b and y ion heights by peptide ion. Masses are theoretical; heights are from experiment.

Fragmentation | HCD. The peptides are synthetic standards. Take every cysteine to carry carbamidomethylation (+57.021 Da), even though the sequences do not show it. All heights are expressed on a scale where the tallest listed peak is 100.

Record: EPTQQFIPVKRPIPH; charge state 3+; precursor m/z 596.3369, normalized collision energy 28
943.584, 17 <y8>
846.531, 1 <y7>
816.467, 1 <b14++>
780.954, 13 <y13++>
767.941, 1 <b13++>
747.462, 3 <y6>
730.430, 8 <y12++>
666.401, 37 <y11++>
619.367, 2 <y5>
602.372, 42 <y10++>
528.837, 28 <y9++>
472.295, 100 <y8++>
423.769, 2 <y7++>
374.235, 2 <y6++>
253.130, 14 <y2>
227.103, 1 <b2>
156.077, 8 <y1>

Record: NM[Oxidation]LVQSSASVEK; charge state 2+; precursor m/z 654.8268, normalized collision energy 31
1047.568, 60 <y10>
934.484, 69 <y9>
835.416, 66 <y8>
707.357, 39 <y7>
689.329, 4 <b6>
620.325, 12 <y6>
602.297, 2 <b5>
597.805, 2 <y11++>
533.293, 6 <y5>
474.238, 13 <b4>
462.256, 12 <y4>
375.224, 5 <y3>
375.170, 54 <b3>
276.155, 10 <y2>
262.086, 100 <b2>
147.113, 10 <y1>

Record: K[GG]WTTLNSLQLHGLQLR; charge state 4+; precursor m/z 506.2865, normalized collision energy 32
1164.685, 5 <y10>
1077.653, 6 <y9>
964.569, 35 <y8>
836.510, 55 <y7>
746.933, 7 <y13++>
744.404, 19 <b5>
723.426, 100 <y6>
696.410, 17 <y12++>
639.867, 96 <y11++>
631.320, 95 <b4>
586.367, 88 <y5>
582.846, 68 <y10++>
539.330, 37 <y9++>
530.272, 23 <b3>
529.346, 9 <y4>
482.788, 31 <y8++>
473.243, 6 <b7++>
429.224, 21 <b2>
418.759, 15 <y7++>
416.262, 10 <y3>
362.217, 27 <y6++>
316.164, 5 <b4++>
288.203, 12 <y2>
175.119, 21 <y1>

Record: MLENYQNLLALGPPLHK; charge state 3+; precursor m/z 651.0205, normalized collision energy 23
1190.587, 7 <b10>
1006.466, 19 <b8>
945.588, 9 <y9>
910.507, 29 <y16++>
902.974, 7 <b16++>
893.382, 6 <b7>
853.965, 100 <y15++>
832.504, 27 <y8>
789.444, 38 <y14++>
761.467, 24 <y7>
732.422, 23 <y13++>
648.383, 52 <y6>
591.361, 27 <y5>
416.756, 7 <y8++>
381.237, 5 <y7++>
374.174, 9 <b3>
324.695, 5 <y6++>
245.132, 16 <b2>
147.113, 7 <y1>

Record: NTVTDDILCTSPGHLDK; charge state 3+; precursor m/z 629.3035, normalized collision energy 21
1127.551, 3 <y10>
1014.467, 7 <y9>
886.430, 6 <y16++>
872.436, 1 <b8>
854.437, 7 <y8>
835.906, 100 <y15++>
812.885, 1 <b15++>
786.372, 83 <y14++>
759.352, 1 <b7>
753.389, 4 <y7>
735.848, 12 <y13++>
678.335, 5 <y12++>
666.357, 8 <y6>
620.821, 2 <y11++>
564.279, 4 <y10++>
507.737, 4 <y9++>
427.722, 2 <y8++>
416.214, 2 <b4>
375.224, 1 <y3>
333.682, 2 <y6++>
315.166, 7 <b3>
262.140, 2 <y2>
216.098, 27 <b2>

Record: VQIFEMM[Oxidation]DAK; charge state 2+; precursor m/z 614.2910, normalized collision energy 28
1128.506, 2 <y9>
1000.448, 86 <y8>
887.364, 61 <y7>
740.295, 18 <y6>
611.253, 12 <y5>
564.757, 3 <y9++>
500.728, 3 <y8++>
488.287, 1 <b4>
480.212, 5 <y4>
444.186, 4 <y7++>
341.218, 17 <b3>
333.177, 3 <y3>
228.134, 100 <b2>
218.150, 5 <y2>
147.113, 2 <y1>

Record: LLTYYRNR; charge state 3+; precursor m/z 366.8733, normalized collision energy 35
872.437, 2 <y6>
771.390, 3 <y5>
608.326, 5 <y4>
493.264, 60 <y7++>
462.751, 1 <b7++>
445.263, 2 <y3>
436.722, 100 <y6++>
386.198, 20 <y5++>
304.667, 9 <y4++>
289.162, 13 <y2>
227.175, 5 <b2>
223.135, 1 <y3++>
175.119, 31 <y1>

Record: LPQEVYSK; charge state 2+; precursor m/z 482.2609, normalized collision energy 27
850.430, 15 <y7>
753.378, 14 <y6>
625.319, 7 <y5>
567.314, 1 <b5>
496.277, 3 <y4>
425.719, 100 <y7++>
397.208, 3 <y3>
234.145, 3 <y2>
211.144, 3 <b2>
147.113, 2 <y1>

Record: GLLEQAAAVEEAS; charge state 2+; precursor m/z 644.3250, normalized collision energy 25
1182.600, 7 <b12>
1111.563, 53 <b11>
1004.453, 7 <y10>
982.520, 70 <b10>
875.411, 14 <y9>
853.478, 100 <b9>
754.409, 95 <b8>
747.352, 14 <y8>
683.372, 78 <b7>
676.315, 17 <y7>
612.335, 50 <b6>
605.278, 32 <y6>
541.298, 36 <b5>
534.241, 32 <y5>
435.172, 49 <y4>
413.239, 42 <b4>
306.130, 25 <y3>
284.197, 55 <b3>
177.087, 88 <y2>
171.113, 37 <b2>
106.050, 43 <y1>

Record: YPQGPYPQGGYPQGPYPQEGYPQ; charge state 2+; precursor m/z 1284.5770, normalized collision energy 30
1750.786, 5 <b16>
1490.670, 3 <b14>
1433.648, 6 <b13>
1360.617, 6 <y12>
1208.537, 20 <b11>
1135.505, 3 <y10>
1078.484, 1 <y9>
1045.474, 8 <b10>
988.452, 2 <b9>
931.431, 5 <b8>
818.368, 15 <y7>
706.320, 8 <b6>
593.257, 1 <y5>
543.256, 9 <b5>
464.214, 1 <y4>
446.203, 2 <b4>
407.193, 5 <y3>
389.182, 2 <b3>
261.123, 2 <b2>
244.129, 100 <y2>
147.076, 12 <y1>

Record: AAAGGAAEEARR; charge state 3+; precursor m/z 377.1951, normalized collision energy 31
731.379, 2 <y6>
660.342, 2 <y5>
531.300, 2 <y4>
529.771, 22 <y11++>
494.252, 100 <y10++>
458.733, 74 <y9++>
430.223, 18 <y8++>
402.257, 2 <y3>
401.712, 5 <y7++>
399.199, 2 <b6>
366.193, 6 <y6++>
328.162, 1 <b5>
266.154, 3 <y4++>
214.119, 2 <b3>
201.632, 2 <y3++>
175.119, 23 <y1>
143.081, 24 <b2>

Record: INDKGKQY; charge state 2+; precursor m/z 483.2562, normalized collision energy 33
852.421, 100 <y7>
784.431, 37 <b7>
738.378, 73 <y6>
656.373, 31 <b6>
623.351, 40 <y5>
528.278, 7 <b5>
495.256, 36 <y4>
471.256, 7 <b4>
438.235, 10 <y3>
426.714, 70 <y7++>
392.719, 23 <b7++>
369.693, 18 <y6++>
343.161, 15 <b3>
310.140, 11 <y2>
228.134, 25 <b2>
182.081, 36 <y1>